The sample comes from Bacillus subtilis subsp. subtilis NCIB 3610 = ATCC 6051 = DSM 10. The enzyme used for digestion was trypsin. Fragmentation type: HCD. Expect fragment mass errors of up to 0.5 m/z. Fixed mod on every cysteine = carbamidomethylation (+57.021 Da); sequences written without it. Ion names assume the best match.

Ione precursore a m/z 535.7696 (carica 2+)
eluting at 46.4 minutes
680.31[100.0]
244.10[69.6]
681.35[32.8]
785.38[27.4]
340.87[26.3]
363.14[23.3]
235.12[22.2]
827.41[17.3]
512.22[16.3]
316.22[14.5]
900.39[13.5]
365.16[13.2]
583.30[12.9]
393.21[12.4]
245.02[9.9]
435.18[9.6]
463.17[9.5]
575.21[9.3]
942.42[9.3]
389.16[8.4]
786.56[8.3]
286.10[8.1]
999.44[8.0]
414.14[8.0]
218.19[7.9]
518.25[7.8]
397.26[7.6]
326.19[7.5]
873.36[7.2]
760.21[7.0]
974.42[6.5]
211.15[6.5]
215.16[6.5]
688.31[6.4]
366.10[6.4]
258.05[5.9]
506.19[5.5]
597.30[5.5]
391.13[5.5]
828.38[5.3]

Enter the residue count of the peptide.
10 residues long.

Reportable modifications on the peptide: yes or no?
None to report.

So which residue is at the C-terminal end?
K, that is, lysine.

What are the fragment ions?
218.19: y2 | 244.10: b3 | 340.87: y6(2+) | 363.14: a4 | 365.16: y3 | 391.13: b4 | 414.14: y7(2+) | 512.22: y4 | 583.30: y5 | 680.31: y6 | 681.35: y6 13C | 688.31: b7-18 | 827.41: y7 | 828.38: y7 13C | 942.42: y8 | 999.44: y9

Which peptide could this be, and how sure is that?
  AGDFPAFFAK: 99%

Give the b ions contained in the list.
b3 and b4.